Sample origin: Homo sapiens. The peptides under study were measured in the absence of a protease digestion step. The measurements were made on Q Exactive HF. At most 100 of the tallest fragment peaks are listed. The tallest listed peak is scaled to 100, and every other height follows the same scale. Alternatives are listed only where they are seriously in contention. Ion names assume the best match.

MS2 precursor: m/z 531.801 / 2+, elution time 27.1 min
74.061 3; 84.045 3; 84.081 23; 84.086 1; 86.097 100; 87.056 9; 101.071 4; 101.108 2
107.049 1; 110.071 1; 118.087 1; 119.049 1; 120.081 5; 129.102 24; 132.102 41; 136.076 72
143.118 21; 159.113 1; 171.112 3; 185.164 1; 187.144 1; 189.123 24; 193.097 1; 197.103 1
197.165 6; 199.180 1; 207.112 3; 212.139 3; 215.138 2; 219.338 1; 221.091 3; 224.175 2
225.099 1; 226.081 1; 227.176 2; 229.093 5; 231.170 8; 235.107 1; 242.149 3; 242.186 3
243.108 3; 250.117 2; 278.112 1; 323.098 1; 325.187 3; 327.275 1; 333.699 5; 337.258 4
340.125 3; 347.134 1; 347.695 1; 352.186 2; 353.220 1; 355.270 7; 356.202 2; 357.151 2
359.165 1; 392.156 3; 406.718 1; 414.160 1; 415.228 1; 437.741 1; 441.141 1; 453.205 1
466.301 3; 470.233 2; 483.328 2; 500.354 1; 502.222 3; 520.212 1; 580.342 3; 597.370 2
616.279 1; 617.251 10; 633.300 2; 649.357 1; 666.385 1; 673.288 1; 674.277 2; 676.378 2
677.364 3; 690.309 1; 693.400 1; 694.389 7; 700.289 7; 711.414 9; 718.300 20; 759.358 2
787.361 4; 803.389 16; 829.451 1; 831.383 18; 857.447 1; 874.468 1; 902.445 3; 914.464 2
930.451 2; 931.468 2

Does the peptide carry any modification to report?
No.

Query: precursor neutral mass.
1061.587 Da, obtained as 2 × (m/z − 1.00728).

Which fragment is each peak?
86.097 (imm. L/I) | 136.076 (imm. Y) | 132.102 (y1) | 189.123 (y2) | 84.081 (imm. K-NH3) | 87.056 (imm. N) | 711.414 (b6) | 694.389 (b6-NH3) | 355.270 (b3) | 229.093 (int(NN)) | 101.071 (imm. Q) | 337.258 (b3-H2O) | 221.091 (int(YG)) | 84.045 (imm. Q-NH3) | 242.149 (int(LQ)) | 242.186 (b2) | 171.112 (y2-H2O) | 580.342 (b5-NH3) | 466.301 (b4-NH3) | 243.108 (int(QN)) | 392.156 (int(NNY)) | 357.151 (int(QNN)) | 250.117 (int(NY-CO)) | 224.175 (b2-H2O) | 597.370 (b5) | 101.108 (a1) | 483.328 (b4) | 352.186 (y3) | 227.176 (int(LL)) | 470.233 (int(LQNN)) | 914.464 (b8-NH3) | 437.741 (b7^2+) | 520.212 (int(QNNY)) | 199.180 (int(LL-CO)) | 693.400 (b6-H2O) | 857.447 (b7-NH3) | 327.275 (a3) | 193.097 (int(YG-CO)) | 347.695 (b6-NH3^2+) | 278.112 (int(NY))

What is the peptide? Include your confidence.
KLLQNNYGL
Match confidence: 99%